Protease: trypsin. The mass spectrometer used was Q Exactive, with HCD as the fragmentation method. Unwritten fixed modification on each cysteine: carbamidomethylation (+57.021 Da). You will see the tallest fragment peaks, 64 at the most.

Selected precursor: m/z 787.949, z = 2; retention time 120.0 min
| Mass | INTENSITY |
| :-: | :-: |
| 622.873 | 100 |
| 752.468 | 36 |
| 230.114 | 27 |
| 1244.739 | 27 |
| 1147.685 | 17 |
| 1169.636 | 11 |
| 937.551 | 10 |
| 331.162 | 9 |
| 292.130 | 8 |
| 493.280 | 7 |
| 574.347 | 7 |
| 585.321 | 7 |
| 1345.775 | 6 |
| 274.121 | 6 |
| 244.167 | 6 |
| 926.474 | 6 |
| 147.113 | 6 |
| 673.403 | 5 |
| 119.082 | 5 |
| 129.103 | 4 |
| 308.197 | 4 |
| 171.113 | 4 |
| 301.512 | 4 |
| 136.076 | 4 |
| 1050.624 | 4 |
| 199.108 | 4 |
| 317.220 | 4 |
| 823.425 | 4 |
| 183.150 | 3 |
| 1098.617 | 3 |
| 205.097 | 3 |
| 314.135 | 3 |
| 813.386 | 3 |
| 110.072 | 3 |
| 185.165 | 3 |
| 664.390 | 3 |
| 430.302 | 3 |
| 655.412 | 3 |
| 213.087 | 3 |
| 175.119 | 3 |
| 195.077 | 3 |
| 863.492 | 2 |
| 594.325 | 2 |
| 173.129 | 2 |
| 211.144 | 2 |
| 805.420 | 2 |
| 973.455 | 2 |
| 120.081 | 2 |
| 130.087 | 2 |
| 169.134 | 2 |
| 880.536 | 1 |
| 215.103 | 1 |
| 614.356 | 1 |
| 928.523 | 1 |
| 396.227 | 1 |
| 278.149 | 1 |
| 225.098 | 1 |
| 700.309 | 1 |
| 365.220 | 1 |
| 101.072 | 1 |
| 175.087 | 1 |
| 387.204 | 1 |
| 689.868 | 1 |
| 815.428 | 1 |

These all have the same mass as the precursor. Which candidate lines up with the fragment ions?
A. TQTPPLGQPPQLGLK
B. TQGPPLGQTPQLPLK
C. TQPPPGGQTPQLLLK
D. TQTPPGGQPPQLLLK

Choice A, TQTPPLGQPPQLGLK.

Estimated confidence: 99%
Peak annotations: 101.072 = imm. Q, 129.103 = y1-H2O, 130.087 = y1-NH3, 147.113 = y1, 171.113 = internal-LG, 183.150 = internal-PL-CO, 199.108 = internal-TP, 211.144 = internal-PL, 213.087 = b2-NH3, 230.114 = b2, 308.197 = internal-PPL, 314.135 = b3-NH3, 317.220 = y3, 331.162 = b3, 365.220 = internal-PPLG, 396.227 = internal-PLGQ, 430.302 = y4, 493.280 = internal-PPLGQ, 574.347 = y11^2, 614.356 = y12-NH3^2, 622.873 = y12^2, 655.412 = y6, 664.390 = y13-H2O^2, 673.403 = y13^2, 752.468 = y7, 805.420 = b8-H2O, 823.425 = b8, 863.492 = y8-NH3, 937.551 = y9, 1050.624 = y10, 1147.685 = y11, 1244.739 = y12, 1345.775 = y13